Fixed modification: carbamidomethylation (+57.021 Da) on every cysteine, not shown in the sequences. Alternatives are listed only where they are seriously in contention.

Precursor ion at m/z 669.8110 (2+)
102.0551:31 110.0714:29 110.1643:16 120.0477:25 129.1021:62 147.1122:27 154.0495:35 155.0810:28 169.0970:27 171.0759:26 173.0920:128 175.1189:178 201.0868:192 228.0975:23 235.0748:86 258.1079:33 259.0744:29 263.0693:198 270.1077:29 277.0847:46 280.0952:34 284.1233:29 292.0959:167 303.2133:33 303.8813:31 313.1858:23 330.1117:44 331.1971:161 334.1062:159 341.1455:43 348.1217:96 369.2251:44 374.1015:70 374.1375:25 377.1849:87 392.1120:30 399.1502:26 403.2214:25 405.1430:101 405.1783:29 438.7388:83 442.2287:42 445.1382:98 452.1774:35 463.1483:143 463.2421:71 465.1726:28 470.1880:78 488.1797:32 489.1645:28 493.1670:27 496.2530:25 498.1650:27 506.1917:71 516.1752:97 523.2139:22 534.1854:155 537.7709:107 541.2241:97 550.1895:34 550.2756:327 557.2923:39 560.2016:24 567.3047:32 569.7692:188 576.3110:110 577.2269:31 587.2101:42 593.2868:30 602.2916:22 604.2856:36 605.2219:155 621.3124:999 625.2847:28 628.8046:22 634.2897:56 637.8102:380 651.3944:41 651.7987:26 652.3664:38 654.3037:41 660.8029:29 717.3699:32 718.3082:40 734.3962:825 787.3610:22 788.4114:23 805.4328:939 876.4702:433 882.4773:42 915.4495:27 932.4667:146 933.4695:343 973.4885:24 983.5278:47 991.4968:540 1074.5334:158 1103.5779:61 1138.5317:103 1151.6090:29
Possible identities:
#1 AEM(ox)DAAIASCKR (99%)
Mods: oxidation on M3; Elemental formula: C52H91N17O20S2; Error: +0.5 ppm; Protein match: Methylmalonate-semialdehyde/malonate-semialdehyde dehydrogenase [acylating], mitochondrial (ALDH6A1, Q02252); Protein's organism: Homo sapiens; Precursor neutral mass: 1337.607 Da; Order not fixed by the main ion series: none
Fragment assignments: 621.3124 y5 | 805.4328 y7 | 734.3962 y6 | 991.4968 y9 | 876.4702 y8 | 637.8102 p-CH4SO++ | 550.2756 y4 | 263.0693 int(M(ox)D) | 201.0868 b2 | 569.7692 y10++ | 175.1189 y1 | 334.1062 int(M(ox)DA) | 1074.5334 y10-CH4SO | 534.1854 b5 | 605.2219 b6 | 463.1483 b4 | 173.0920 a2 | 537.7709 y10-CH4SO++ | 1138.5317 y10 | 405.1430 int(M(ox)DAA) | 445.1382 b4-H2O | 516.1752 b5-H2O | 541.2241 b6-CH4SO | 348.1217 b3 | 235.0748 int(M(ox)D-CO) | 438.7388 y8++ | 470.1880 b5-CH4SO | 463.2421 y3 | 506.1917 a5 | 374.1015 int(EM(ox)D-H2O) | 634.2897 y11++ | 277.0847 int(EM(ox)) | 330.1117 b3-H2O | 587.2101 b6-H2O | 654.3037 b7-CH4SO | 718.3082 b7 | 604.2856 y5-NH3 | 303.2133 y2 | 258.1079 int(DAA) | 717.3699 y6-NH3 | 102.0551 E immonium | 577.2269 a6 | 392.1120 int(EM(ox)D) | 284.1233 b3-CH4SO | 660.8029 p-H2O++ | 259.0744 int(EM(ox)-H2O) | 625.2847 y11-H2O++ | 399.1502 b4-CH4SO | 496.2530 y9++ | 403.2214 y7++ | 973.4885 y9-H2O | 788.4114 y7-NH3 | 602.2916 y11-CH4SO++

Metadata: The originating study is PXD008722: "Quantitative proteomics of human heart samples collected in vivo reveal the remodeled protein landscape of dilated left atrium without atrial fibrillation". Organism of origin: Homo sapiens. Conditions of this sample: material: right atrium biopsy; clinical group: mitral valve regurgitation; fraction: 9. Digestion of the proteins employed trypsin. Instrument = Q Exactive; fragmentation = HCD.